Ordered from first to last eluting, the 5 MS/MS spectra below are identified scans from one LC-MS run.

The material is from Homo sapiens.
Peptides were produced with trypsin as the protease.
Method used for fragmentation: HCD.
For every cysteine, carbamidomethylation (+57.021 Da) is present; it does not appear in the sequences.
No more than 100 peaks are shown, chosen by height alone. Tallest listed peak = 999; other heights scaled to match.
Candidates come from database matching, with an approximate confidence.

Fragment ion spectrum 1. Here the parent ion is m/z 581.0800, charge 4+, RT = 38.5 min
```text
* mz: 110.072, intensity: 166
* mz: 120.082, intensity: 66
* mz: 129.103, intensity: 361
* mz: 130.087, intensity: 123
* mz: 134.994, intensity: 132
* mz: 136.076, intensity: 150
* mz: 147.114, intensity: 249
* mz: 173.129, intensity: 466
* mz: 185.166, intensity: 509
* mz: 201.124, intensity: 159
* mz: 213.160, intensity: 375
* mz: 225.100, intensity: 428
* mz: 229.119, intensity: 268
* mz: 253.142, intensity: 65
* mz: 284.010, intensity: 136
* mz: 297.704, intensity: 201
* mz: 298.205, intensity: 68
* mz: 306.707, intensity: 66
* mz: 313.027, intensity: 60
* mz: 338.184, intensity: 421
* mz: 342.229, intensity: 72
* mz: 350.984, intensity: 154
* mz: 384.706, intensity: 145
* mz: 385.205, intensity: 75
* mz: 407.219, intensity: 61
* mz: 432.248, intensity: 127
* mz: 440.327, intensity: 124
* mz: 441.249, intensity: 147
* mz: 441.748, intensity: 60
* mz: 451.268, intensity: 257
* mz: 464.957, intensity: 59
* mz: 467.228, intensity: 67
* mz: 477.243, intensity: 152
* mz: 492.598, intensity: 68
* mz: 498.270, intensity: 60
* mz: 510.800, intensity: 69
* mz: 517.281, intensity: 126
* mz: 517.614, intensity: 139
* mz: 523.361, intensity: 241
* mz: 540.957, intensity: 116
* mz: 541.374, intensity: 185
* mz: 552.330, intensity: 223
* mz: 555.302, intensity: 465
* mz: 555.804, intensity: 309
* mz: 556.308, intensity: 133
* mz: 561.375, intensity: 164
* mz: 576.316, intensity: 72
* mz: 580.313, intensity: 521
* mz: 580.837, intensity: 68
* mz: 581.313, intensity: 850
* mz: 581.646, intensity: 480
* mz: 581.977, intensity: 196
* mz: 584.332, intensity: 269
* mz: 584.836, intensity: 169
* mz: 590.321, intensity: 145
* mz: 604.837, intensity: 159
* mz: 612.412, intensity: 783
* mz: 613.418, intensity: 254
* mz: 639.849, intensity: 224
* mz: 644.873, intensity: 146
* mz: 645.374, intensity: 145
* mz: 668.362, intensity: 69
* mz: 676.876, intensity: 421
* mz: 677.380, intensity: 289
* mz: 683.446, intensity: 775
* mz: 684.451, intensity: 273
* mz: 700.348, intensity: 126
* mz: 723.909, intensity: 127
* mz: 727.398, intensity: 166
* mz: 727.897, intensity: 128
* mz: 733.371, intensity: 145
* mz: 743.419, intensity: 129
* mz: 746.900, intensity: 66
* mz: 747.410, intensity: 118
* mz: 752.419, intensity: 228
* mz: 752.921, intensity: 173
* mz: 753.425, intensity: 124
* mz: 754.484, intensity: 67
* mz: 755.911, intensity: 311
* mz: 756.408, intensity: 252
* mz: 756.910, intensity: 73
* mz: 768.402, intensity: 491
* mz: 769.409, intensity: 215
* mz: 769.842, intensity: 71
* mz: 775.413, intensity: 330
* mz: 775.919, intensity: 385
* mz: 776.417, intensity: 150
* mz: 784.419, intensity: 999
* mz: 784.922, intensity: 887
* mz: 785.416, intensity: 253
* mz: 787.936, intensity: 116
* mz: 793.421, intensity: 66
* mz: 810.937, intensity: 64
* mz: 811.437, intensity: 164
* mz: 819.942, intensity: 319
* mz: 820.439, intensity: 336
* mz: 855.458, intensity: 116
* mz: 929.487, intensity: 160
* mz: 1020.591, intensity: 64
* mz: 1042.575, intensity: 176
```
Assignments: y1 at 147.114, y5 at 561.375, y9 at 1020.591, y9²⁺ at 510.800, y10²⁺ at 584.332, y12²⁺ at 676.876, y13²⁺ at 727.398, y14²⁺ at 755.911, y15²⁺ at 784.419, y16²⁺ at 819.942, y17²⁺ at 855.458, b4 at 440.327, b5 at 541.374, b6 at 612.412, b6²⁺ at 306.707, b7 at 683.446, b7²⁺ at 342.229, b8 at 754.484, y1-H2O at 129.103, y1-NH3 at 130.087, y2-NH3 at 201.124, y11-NH3²⁺ at 639.849, y12-CH4SO²⁺ at 644.873, y12-NH3²⁺ at 668.362, y14-CH4SO²⁺ at 723.909, y14-H2O²⁺ at 746.900, y15-CH4SO²⁺ at 752.419, y15-H2O²⁺ at 775.413, y16-CH4SO²⁺ at 787.936, y16-H2O²⁺ at 810.937, b5-H2O at 523.361, b6-H2O²⁺ at 297.704, int VL-CO at 185.166, int VL at 213.160, immonium F at 120.082, b6-H2O²⁺ iso1 at 298.205, y10²⁺ iso1 at 584.836, b6 iso1 at 613.418, y12-CH4SO²⁺ iso1 at 645.374, y12²⁺ iso1 at 677.380, b7 iso1 at 684.451, y13²⁺ iso1 at 727.897, y15-CH4SO²⁺ iso1 at 752.921, y15-CH4SO²⁺ iso2 at 753.425, y14²⁺ iso1 at 756.408, y14²⁺ iso2 at 756.910, y15-H2O²⁺ iso1 at 775.919, y15-H2O²⁺ iso2 at 776.417, y15²⁺ iso1 at 784.922, y16²⁺ iso1 at 820.439
Assignment: KVLVTAAAGGTGQFAM[Oxidation]QLSKKAK
How sure: probable
Also possible: none in contention
PTMs: oxidation on M16 | Formula: C102H177N29O30S | Residues the ladder does not order: K1-V4, G12-Q13, A15-L18, S19-A22

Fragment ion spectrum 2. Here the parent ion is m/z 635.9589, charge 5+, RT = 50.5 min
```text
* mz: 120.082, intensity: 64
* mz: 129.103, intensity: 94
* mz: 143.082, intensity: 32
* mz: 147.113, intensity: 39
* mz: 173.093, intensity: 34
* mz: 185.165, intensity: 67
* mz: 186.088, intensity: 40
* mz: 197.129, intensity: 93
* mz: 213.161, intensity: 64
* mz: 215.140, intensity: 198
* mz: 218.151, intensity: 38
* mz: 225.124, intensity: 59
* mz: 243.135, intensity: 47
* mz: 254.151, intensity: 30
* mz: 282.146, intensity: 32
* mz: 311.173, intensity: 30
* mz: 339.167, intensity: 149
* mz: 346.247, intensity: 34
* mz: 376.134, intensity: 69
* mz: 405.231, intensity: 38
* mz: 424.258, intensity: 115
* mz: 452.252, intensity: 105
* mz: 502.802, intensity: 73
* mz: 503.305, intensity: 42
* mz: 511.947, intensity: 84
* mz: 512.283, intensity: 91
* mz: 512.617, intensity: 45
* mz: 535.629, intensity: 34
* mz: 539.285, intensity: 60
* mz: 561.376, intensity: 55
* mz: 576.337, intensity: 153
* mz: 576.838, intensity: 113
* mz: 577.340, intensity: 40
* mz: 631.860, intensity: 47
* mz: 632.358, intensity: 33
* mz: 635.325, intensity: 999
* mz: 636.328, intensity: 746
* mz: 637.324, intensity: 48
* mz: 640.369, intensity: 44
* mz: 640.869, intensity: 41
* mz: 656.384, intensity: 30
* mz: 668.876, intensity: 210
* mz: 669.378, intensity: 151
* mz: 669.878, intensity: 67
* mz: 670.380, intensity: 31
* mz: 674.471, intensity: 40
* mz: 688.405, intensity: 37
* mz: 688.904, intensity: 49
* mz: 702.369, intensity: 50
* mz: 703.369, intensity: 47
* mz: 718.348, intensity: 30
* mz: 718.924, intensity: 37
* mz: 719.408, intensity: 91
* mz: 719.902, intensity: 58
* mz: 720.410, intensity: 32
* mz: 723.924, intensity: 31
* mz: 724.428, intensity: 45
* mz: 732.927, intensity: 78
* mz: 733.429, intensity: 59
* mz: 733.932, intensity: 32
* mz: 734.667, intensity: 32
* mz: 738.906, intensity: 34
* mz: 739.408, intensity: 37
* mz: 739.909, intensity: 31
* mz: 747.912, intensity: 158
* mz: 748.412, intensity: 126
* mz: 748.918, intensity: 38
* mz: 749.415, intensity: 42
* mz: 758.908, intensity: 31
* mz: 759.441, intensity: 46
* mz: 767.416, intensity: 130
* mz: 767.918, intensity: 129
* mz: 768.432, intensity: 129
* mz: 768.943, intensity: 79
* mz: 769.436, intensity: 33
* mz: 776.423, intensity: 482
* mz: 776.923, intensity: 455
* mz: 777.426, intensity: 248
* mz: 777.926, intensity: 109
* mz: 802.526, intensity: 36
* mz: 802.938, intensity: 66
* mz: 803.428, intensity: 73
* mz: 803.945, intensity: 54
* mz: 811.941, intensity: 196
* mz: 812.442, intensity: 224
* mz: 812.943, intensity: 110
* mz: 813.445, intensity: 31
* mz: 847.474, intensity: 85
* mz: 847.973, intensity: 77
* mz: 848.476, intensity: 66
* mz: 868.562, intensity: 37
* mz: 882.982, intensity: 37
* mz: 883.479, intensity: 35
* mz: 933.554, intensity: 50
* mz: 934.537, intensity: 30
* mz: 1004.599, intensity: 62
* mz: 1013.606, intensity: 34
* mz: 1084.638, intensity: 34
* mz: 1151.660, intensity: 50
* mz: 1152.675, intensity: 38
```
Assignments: y1 at 147.113, y2 at 218.151, y3 at 346.247, y5 at 561.376, y7 at 802.526, y8 at 933.554, y9 at 1004.599, y9²⁺ at 502.802, y10 at 1151.660, y10²⁺ at 576.337, y11²⁺ at 640.369, y12²⁺ at 668.876, y13²⁺ at 719.408, y14²⁺ at 747.912, y15²⁺ at 776.423, y16²⁺ at 811.941, y18²⁺ at 882.982, b2 at 243.135, y1-H2O at 129.103, y11-NH3²⁺ at 631.860, y14-H2O²⁺ at 738.906, y14-NH3²⁺ at 739.408, y15-H2O²⁺ at 767.416, y16-H2O²⁺ at 802.938, y16-NH3²⁺ at 803.428, b2-H2O at 225.124, b3-H2O at 282.146, b4-H2O at 339.167, b5-H2O at 452.252, b6-H2O at 539.285, b15-H2O²⁺ at 732.927, b16-NH3²⁺ at 768.943, a2 at 215.140, int AA at 143.082, int TA at 173.093, int VL-CO at 185.165, int GQ at 186.088, int VL at 213.161, immonium F at 120.082, y9²⁺ iso1 at 503.305, y10²⁺ iso1 at 576.838, y10²⁺ iso2 at 577.340, y11-NH3²⁺ iso1 at 632.358, y11²⁺ iso1 at 640.869, y12²⁺ iso1 at 669.378, y12²⁺ iso2 at 669.878, y12²⁺ iso3 at 670.380, b15-H2O²⁺ iso1 at 733.429, b15-H2O²⁺ iso2 at 733.932, y14-NH3²⁺ iso1 at 739.909, y14²⁺ iso1 at 748.412, y14²⁺ iso2 at 748.918, y14²⁺ iso3 at 749.415, y15-H2O²⁺ iso1 at 767.918, y15²⁺ iso1 at 776.923, y15²⁺ iso2 at 777.426, y15²⁺ iso3 at 777.926, y16²⁺ iso1 at 812.442, y16²⁺ iso2 at 812.943, y16²⁺ iso3 at 813.445, y18²⁺ iso1 at 883.479
Assignment: ELGGLSEGKKVLVTAAAGGTGQFAMQLSKKAK
How sure: confident
Also possible: none in contention
PTMs: none | Formula: C139H239N39O43S | Residues the ladder does not order: E1-L2, G3-T14, Q26-L27, S28-K29

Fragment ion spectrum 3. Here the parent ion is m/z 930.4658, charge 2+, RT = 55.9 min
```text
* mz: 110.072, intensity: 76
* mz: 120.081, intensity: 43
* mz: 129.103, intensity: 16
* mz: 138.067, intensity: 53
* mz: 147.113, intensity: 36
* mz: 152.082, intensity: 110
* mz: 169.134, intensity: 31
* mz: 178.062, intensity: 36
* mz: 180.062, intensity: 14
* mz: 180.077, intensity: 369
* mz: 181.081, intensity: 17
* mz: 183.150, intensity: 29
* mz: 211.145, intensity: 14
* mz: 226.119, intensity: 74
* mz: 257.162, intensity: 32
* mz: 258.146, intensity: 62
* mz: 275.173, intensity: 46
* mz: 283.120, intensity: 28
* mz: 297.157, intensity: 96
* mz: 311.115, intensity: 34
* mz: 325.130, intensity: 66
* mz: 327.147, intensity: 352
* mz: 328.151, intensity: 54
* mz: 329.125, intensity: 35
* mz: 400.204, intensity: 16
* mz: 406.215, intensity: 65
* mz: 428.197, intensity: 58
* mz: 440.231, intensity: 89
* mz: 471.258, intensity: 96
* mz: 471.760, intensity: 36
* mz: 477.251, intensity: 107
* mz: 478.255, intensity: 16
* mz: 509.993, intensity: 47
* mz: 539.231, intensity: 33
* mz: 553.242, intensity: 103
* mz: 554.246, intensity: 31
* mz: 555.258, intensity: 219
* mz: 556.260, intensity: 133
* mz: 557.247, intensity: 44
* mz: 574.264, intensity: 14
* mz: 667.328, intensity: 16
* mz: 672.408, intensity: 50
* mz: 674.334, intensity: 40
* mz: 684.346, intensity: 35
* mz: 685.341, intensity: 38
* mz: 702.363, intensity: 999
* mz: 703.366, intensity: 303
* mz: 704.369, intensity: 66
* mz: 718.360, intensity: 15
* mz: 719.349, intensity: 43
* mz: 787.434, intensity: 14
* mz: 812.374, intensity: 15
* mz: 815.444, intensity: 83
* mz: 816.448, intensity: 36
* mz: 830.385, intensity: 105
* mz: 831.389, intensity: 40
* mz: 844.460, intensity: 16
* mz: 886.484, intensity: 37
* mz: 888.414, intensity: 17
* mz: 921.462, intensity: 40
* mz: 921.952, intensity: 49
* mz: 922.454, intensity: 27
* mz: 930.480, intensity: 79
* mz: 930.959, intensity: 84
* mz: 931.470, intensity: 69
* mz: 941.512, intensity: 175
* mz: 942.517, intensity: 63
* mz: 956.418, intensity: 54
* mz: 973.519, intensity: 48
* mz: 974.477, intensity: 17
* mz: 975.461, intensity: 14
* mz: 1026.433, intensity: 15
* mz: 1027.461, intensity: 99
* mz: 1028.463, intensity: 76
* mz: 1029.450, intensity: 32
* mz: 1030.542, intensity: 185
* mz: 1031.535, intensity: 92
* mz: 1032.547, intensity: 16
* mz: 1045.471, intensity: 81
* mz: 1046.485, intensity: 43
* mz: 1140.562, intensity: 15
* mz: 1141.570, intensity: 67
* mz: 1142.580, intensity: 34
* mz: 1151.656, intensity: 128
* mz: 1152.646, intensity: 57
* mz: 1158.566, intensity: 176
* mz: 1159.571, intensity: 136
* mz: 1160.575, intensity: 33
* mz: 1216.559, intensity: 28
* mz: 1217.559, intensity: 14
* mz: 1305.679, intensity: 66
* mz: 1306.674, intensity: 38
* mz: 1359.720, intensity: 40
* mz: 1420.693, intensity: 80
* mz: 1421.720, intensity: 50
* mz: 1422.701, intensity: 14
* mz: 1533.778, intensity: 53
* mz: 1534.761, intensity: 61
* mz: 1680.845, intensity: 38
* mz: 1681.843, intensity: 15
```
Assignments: y1 at 147.113, y2 at 275.173, y3 at 406.215, y4 at 477.251, y6 at 702.363, y7 at 815.444, y8 at 886.484, y9 at 973.519, y10 at 1030.542, y12 at 1305.679, y13 at 1420.693, y14 at 1533.778, y15 at 1680.845, b1 at 180.077, b2 at 327.147, b3 at 440.231, b4 at 555.258, b6 at 830.385, b9 at 1045.471, b10 at 1158.566, y1-H2O at 129.103, y2-H2O at 257.162, y2-NH3 at 258.146, y6-NH3 at 685.341, y11-NH3 at 1141.570, b6-H2O at 812.374, b9-H2O at 1027.461, b10-H2O at 1140.562, b13-NH3²⁺ at 719.349, a1 at 152.082, prec-H2O²⁺ at 921.462, prec-NH3²⁺ at 921.952, int IP-CO at 183.150, int IP at 211.145, int PQ at 226.119, int PQA at 297.157, int PQAM at 428.197, int PQAMQ at 556.260, immonium H at 110.072, immonium F at 120.081, b1 iso1 at 181.081, b2 iso1 at 328.151, y4 iso1 at 478.255, y6 iso1 at 703.366, y6 iso2 at 704.369, y7 iso1 at 816.448, b6 iso1 at 831.389, prec-NH3²⁺ iso1 at 922.454, b9-H2O iso1 at 1028.463, y11-NH3 iso1 at 1142.580, b10 iso1 at 1159.571, b10 iso2 at 1160.575, y12 iso1 at 1306.674, y15 iso1 at 1681.843
Assignment: [Acetyl]-HFLDFQGSAIPQAMQK
How sure: confident
Also possible: none in contention
PTMs: acetylation on the N-terminus | Formula: C84H126N22O24S | Residues the ladder does not order: F5-Q6, P11-Q12

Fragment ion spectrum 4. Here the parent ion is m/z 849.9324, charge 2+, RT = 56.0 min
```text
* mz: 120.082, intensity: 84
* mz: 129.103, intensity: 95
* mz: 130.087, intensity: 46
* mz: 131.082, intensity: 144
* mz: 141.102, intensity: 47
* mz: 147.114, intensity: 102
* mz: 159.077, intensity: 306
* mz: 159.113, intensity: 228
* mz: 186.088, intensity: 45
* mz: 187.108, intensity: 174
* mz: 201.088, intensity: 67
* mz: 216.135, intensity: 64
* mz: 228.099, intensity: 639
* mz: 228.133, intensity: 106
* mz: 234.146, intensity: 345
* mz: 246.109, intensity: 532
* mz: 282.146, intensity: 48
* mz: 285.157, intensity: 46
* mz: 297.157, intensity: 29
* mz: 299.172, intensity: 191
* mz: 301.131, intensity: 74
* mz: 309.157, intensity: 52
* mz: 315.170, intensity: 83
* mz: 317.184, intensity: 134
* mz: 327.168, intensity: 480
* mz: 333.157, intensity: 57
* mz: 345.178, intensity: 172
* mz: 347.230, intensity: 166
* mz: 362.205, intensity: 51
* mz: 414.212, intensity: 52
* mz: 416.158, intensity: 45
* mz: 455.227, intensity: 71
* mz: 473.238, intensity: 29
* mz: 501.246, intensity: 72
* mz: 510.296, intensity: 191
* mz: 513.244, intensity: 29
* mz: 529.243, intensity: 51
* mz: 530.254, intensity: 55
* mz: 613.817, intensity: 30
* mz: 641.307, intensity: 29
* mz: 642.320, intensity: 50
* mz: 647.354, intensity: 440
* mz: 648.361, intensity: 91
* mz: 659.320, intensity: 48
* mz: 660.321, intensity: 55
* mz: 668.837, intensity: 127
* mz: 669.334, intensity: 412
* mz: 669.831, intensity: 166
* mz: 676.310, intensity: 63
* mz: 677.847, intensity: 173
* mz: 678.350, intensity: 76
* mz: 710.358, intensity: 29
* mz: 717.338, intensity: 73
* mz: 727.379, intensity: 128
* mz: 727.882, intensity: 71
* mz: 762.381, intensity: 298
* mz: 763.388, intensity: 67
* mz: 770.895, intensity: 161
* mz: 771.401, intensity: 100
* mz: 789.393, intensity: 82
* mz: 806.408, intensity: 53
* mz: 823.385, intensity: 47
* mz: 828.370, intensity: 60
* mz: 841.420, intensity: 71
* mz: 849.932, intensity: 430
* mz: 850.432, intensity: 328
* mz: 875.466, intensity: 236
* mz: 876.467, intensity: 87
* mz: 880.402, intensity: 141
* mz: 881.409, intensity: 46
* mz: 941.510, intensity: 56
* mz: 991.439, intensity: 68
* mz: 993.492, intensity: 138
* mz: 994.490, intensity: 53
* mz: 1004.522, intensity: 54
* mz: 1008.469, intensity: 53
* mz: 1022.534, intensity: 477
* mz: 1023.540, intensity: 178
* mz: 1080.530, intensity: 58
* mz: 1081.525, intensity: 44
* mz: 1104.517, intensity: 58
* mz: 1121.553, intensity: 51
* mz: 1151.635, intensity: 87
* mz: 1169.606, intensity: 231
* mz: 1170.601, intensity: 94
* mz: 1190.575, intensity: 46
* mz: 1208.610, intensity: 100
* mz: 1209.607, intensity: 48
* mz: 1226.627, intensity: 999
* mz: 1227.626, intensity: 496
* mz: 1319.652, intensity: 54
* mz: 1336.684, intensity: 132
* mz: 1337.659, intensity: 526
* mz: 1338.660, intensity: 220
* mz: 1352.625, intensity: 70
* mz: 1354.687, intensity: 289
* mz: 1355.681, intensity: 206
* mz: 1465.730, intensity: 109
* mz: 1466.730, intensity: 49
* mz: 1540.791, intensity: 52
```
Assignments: y1 at 147.114, y2 at 234.146, y3 at 347.230, y4 at 510.296, y5 at 647.354, y6 at 762.381, y7 at 875.466, y8 at 1022.534, y9 at 1169.606, y10 at 1226.627, y10²⁺ at 613.817, y11 at 1354.687, y11²⁺ at 677.847, y12²⁺ at 727.379, y13 at 1540.791, y13²⁺ at 770.895, y14²⁺ at 806.408, b2 at 159.077, b3 at 246.109, b4 at 345.178, b5 at 473.238, b6 at 530.254, b12 at 1352.625, b13 at 1465.730, y1-H2O at 129.103, y1-NH3 at 130.087, y2-H2O at 216.135, y8-H2O at 1004.522, y10-H2O at 1208.610, y11-H2O at 1336.684, y11-NH3 at 1337.659, y11-H2O²⁺ at 668.837, y11-NH3²⁺ at 669.334, b3-H2O at 228.099, b4-H2O at 327.168, b5-H2O at 455.227, b7-H2O at 659.320, a2 at 131.082, a4 at 317.184, prec-NH3²⁺ at 841.420, prec²⁺ at 849.932, int SV-CO at 159.113, int QG at 186.088, int SV at 187.108, int VQ at 228.133, int VQG at 285.157, int SVQ-H2O at 297.157, int HY at 301.131, int SVQ at 315.170, int QGF at 333.157, int HYL at 414.212, int N[Deamidated]HY at 416.158, int HYLS at 501.246, int FLN[Deamidated]H at 513.244, int LN[Deamidated]HY at 529.243, immonium F at 120.082, y5 iso1 at 648.361, y11-NH3²⁺ iso1 at 669.831, y11²⁺ iso1 at 678.350, y12²⁺ iso1 at 727.882, y6 iso1 at 763.388, y13²⁺ iso1 at 771.401, prec²⁺ iso1 at 850.432, y7 iso1 at 876.467, y8 iso1 at 1023.540, y9 iso1 at 1170.601, y10-H2O iso1 at 1209.607, y10 iso1 at 1227.626, y11-NH3 iso1 at 1338.660, y11 iso1 at 1355.681, b13 iso1 at 1466.730
Assignment: SASVQGFFLN[Deamidated]HYLSK
How sure: confident
Also possible: none in contention
PTMs: deamidation on N10 | Formula: C79H115N19O23 | Residues the ladder does not order: none

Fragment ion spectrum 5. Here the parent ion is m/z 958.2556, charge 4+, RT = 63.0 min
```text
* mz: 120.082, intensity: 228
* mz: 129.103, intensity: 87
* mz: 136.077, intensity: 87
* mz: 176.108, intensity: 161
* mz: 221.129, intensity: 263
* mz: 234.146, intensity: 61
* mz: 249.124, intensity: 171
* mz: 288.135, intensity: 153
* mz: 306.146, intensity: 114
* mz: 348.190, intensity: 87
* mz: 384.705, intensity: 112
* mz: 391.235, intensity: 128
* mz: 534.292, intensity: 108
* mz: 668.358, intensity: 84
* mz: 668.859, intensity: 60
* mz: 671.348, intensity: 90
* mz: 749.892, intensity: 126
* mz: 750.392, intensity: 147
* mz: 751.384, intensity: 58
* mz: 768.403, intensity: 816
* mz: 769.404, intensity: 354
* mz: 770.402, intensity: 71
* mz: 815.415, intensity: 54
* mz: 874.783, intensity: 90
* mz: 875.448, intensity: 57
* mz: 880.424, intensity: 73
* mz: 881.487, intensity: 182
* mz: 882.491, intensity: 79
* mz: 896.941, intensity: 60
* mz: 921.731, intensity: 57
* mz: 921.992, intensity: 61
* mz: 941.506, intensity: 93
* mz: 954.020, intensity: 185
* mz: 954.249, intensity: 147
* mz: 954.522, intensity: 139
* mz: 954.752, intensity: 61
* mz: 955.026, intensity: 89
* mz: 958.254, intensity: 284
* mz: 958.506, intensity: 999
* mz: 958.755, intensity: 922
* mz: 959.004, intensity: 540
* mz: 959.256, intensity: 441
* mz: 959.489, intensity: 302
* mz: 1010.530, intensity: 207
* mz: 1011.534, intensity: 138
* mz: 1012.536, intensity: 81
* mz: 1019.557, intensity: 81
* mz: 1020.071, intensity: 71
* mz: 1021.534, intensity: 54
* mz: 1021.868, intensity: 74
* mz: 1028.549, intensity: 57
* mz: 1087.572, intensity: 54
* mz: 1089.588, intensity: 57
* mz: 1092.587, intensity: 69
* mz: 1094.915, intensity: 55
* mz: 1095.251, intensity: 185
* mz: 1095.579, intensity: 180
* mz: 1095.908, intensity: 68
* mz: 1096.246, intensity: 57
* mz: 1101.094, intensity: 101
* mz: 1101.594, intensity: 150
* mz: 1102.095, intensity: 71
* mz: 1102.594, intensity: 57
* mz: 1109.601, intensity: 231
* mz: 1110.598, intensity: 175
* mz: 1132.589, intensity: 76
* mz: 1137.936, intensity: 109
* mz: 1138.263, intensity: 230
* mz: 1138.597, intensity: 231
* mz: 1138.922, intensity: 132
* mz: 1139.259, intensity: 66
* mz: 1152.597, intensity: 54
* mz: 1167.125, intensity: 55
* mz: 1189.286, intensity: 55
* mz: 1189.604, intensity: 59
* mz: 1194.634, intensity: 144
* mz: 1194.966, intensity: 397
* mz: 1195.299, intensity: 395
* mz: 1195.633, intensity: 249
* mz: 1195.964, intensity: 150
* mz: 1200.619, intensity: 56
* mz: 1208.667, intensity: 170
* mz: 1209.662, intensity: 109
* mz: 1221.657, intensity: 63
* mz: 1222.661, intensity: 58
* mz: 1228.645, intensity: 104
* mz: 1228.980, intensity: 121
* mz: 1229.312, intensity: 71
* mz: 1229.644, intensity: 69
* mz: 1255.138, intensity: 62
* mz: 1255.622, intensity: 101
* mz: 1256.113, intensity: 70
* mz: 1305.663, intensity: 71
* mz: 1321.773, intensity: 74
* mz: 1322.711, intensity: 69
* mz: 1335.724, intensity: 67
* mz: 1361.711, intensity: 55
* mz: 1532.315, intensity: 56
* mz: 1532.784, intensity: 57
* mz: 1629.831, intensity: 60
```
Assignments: y2 at 234.146, y3 at 348.190, y5 at 534.292, y6 at 671.348, y7 at 768.403, y7²⁺ at 384.705, y8 at 881.487, y9 at 1010.530, y10 at 1109.601, y11 at 1208.667, y12 at 1321.773, y19²⁺ at 1019.557, y20²⁺ at 1101.094, y29³⁺ at 1094.915, y30³⁺ at 1137.936, y32³⁺ at 1194.634, b2 at 249.124, b3 at 306.146, b11 at 1221.657, b12 at 1335.724, b12²⁺ at 668.358, b13²⁺ at 749.892, b14 at 1629.831, b14²⁺ at 815.415, b15²⁺ at 896.941, b22²⁺ at 1255.138, b23³⁺ at 874.783, b27³⁺ at 1021.534, b33³⁺ at 1228.645, y1-H2O at 129.103, y7-H2O at 750.392, y7-NH3 at 751.384, y10-NH3 at 1092.587, y27-H2O²⁺ at 1532.784, b3-H2O at 288.135, a2 at 221.129, prec⁴⁺ at 958.254, immonium F at 120.082, immonium Y at 136.077, b12²⁺ iso1 at 668.859, y7 iso1 at 769.404, y7 iso2 at 770.402, y8 iso1 at 882.491, prec⁴⁺ iso1 at 958.506, prec⁴⁺ iso2 at 958.755, prec⁴⁺ iso3 at 959.004, y9 iso1 at 1011.534, y9 iso2 at 1012.536, b27³⁺ iso1 at 1021.868, y29³⁺ iso1 at 1095.251, y29³⁺ iso2 at 1095.579, y29³⁺ iso3 at 1095.908, y20²⁺ iso1 at 1101.594, y20²⁺ iso2 at 1102.095, y20²⁺ iso3 at 1102.594, y10 iso1 at 1110.598, y30³⁺ iso1 at 1138.263, y30³⁺ iso2 at 1138.597, y32³⁺ iso1 at 1194.966, y32³⁺ iso2 at 1195.299, y32³⁺ iso3 at 1195.633, y11 iso1 at 1209.662, b11 iso1 at 1222.661, b33³⁺ iso1 at 1228.980, b33³⁺ iso2 at 1229.312, b33³⁺ iso3 at 1229.644
Assignment: FTGLESIFRAVNYMYMGKNTGKIVVELPHSVNSK
How sure: confident
Also possible: none in contention
PTMs: none | Formula: C173H273N45O49S2 | Residues the ladder does not order: F1-T2, S6-V11, M16-K22, S30-V31